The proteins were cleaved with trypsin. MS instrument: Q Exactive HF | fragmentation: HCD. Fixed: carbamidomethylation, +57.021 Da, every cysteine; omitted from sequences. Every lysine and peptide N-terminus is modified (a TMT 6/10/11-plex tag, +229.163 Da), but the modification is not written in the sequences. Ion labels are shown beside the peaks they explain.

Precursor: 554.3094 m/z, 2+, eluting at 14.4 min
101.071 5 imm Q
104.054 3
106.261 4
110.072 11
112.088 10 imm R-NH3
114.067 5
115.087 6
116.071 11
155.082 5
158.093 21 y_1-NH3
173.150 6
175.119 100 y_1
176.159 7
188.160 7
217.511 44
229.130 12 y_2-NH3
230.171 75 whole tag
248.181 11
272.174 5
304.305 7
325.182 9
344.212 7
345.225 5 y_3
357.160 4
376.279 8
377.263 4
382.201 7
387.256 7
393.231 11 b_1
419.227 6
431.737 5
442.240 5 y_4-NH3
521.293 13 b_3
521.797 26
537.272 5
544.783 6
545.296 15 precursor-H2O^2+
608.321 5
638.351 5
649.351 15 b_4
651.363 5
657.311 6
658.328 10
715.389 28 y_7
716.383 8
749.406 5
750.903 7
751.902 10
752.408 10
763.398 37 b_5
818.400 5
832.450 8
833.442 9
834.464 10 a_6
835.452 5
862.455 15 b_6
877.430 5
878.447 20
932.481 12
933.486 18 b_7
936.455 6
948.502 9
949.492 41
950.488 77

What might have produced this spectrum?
{"YGAQNVAR": "near certain"}